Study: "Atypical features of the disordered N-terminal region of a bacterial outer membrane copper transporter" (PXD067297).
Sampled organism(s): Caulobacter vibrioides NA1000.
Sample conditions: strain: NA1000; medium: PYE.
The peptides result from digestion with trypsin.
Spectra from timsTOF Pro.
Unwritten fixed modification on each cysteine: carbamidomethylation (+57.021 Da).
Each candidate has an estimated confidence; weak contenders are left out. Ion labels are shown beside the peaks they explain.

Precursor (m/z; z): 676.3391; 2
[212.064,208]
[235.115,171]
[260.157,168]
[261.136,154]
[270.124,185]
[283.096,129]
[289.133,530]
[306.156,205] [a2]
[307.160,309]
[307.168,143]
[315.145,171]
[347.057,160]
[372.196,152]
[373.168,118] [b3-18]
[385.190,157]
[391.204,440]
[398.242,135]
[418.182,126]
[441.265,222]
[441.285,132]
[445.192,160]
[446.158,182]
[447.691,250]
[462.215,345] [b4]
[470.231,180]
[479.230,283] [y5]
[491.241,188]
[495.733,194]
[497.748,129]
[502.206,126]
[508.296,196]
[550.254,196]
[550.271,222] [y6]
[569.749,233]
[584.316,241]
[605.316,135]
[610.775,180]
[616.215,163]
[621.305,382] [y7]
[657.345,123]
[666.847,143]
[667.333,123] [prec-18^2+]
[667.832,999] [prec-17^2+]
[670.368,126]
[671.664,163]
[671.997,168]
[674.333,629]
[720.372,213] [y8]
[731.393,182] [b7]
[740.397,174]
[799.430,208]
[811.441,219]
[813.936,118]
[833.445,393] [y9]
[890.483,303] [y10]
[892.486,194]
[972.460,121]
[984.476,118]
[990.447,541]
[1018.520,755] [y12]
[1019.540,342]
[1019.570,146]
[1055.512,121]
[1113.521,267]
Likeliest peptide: WFGAGIVAAGMGSK [0.90]
Calculated mass: 1350.6754 Da; Intensity explained: 30%; Bonds covered: 7 of 13; Protein match: 4-hydroxy-2-oxoglutarate aldolase/2-dehydro-3-deoxyphosphogluconate aldolase (CCNA_01562, A0A0H3C6Y5); Location: 178-191; Neutral mass: 1350.664 Da